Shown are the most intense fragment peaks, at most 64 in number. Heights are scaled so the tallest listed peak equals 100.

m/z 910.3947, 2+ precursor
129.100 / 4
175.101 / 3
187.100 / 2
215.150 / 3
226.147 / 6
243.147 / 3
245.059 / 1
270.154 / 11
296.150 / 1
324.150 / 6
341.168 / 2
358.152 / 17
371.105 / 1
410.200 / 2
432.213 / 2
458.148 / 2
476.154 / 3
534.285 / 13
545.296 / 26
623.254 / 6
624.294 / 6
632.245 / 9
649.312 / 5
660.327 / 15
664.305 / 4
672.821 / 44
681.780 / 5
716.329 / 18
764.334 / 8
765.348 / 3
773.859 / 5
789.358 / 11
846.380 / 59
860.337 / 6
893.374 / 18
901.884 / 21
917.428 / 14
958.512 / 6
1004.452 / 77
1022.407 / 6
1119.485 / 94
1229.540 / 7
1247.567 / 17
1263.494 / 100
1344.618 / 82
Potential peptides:
* GTDDSPKDSQEDLQER (confident)
PTMs: none
Calculated monoisotopic mass: 1818.7868 Da
Cleavages seen: 11 of 15
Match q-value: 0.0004
Residues whose order the peaks leave open: G1-D3, Q14-R16
What each peak is: 1119.485 is y9, 1344.618 is y11, 1004.452 is y8, 672.821 is y11++, 545.296 is y4, 901.884 is p-NH3++, 716.329 is y12++, 1247.567 is y10, 660.327 is y5, 917.428 is y7, 789.358 is y6, 1229.540 is y10-H2O, 624.294 is y10++, 773.859 is y13++, 664.305 is y11-NH3++, 765.348 is y13-NH3++, 476.154 is b5, 432.213 is y3, 458.148 is b5-H2O

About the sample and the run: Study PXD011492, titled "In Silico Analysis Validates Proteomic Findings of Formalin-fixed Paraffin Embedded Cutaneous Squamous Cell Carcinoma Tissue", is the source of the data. Taxonomy: Homo sapiens. Sample details: material: skin tissue, formalin-fixed paraffin-embedded, laser-capture microdissected; clinical group: cutaneous squamous cell carcinoma tumor. The peptides come from proteins digested with trypsin. Recorded on LTQ Orbitrap.